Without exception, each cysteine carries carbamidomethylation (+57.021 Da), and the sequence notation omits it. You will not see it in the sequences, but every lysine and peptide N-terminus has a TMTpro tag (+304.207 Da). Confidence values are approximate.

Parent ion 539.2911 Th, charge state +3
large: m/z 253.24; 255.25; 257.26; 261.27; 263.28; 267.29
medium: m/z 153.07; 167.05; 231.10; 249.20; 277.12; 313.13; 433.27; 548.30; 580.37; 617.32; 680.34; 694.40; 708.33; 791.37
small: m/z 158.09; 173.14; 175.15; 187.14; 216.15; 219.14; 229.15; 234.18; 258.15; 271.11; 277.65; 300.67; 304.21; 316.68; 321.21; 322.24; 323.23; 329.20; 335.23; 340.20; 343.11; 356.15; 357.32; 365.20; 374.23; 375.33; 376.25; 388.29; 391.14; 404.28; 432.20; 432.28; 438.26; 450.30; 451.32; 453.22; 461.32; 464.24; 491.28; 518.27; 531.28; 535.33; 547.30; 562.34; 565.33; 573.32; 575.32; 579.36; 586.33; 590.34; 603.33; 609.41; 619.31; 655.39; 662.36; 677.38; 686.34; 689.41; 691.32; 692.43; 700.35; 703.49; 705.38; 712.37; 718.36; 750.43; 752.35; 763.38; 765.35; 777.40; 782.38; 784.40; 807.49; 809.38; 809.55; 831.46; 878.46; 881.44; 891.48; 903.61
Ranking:
- QDCTLNEK: 0.90
Bond coverage: 7 of 7
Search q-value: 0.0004
Organism: Cricetulus griseus
Measured neutral mass: 1614.851 Da
Order not fixed by the main ion series: none
Fragment annotation: 433.27 = b1, 548.30 = b2, 680.34 = a3, 694.40 = y3, 708.33 = b3, 791.37 = b4-H2O, 580.37 = y2, 809.38 = b4, 451.32 = y1, 531.28 = b2-NH3, 677.38 = y3-NH3, 807.49 = y4, 562.34 = y2-H2O

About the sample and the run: The sample was obtained from Cricetulus griseus. Conditions of this sample: run type: fraction series; strain: CHO-K1 GS; material: cells; extract: tryptic peptides, high pH reversed-phase fraction; fraction: fraction 1. The protein sample was treated with trypsin for digestion. Instrument used: timsTOF Pro.